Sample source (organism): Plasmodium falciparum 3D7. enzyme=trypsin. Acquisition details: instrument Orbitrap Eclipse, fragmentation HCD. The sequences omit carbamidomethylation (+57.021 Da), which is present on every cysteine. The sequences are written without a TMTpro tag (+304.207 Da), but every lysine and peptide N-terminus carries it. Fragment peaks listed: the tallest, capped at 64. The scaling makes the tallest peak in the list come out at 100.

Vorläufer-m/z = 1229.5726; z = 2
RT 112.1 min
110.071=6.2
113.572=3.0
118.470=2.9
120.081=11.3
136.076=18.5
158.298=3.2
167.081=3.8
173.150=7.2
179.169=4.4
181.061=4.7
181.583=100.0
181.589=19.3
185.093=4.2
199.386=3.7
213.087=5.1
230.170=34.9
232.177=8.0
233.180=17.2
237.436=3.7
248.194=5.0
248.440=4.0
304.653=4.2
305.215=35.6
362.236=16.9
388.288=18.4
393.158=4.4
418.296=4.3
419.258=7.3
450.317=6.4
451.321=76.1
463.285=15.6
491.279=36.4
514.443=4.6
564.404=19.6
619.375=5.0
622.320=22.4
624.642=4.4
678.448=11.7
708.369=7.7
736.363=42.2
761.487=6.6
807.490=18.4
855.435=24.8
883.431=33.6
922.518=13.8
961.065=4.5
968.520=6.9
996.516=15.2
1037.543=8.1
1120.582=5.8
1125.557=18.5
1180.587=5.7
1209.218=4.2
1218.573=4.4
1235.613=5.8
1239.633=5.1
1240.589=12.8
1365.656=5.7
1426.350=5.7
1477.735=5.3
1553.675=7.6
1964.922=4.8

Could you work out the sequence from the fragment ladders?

Precursor at m/z 1229.5726 and 2+, hence neutral mass 2457.131 Da.

y ions: C-terminus first, starting mass water plus a proton (19.018):
y1 451.321: +432.303 = K(+304.21)
y2 564.404: +113.083 = L/I
y3 678.448: +114.044 = N
y4 807.490: +129.042 = E
y5 922.518: +115.028 = D
y6 1037.543: +115.025 = D
MH+ - last y ion: 1420.59 = unidentified residues

b series, read from the N-terminus, beginning at a proton (1.007):
b1 362.236: +361.229 = G with the terminal +304.21
b2 491.279: +129.043 = E
b3 622.320: +131.041 = M
b4 736.363: +114.043 = N
b5 883.431: +147.068 = F
b6 996.516: +113.085 = L/I
b7 1125.557: +129.041 = E
b8 1240.589: +115.032 = D

Between the cleavages of b 1240.589 and y 1037.543, by the precursor mass: 181.01 = T(+79.97)

Sequence matched: GEMNFLEDT(+79.97)DDENLK (theoretical mass 2457.127 Da). The steps do not tell L from I, so the letters chosen there are not shown by the ladders.

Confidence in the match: 0.99
Assigned peaks: {"immonium F": 120.081, "intact tag": 305.215, "b1": 362.236, "internal-MNF": 393.158, "y1": 451.321, "a2": 463.285, "b2": 491.279, "y2": 564.404, "b3": 622.320, "y3": 678.448, "a4": 708.369, "b4": 736.363, "y4": 807.490, "a5": 855.435, "b5": 883.431, "y5": 922.518, "a6": 968.520, "b6": 996.516, "y6": 1037.543, "y7-H3PO4": 1120.582, "b7": 1125.557, "precursor-H3PO4++": 1180.587, "y8-H3PO4": 1235.613, "b8": 1240.589, "y10-H3PO4": 1477.735, "b11-H3PO4": 1553.675}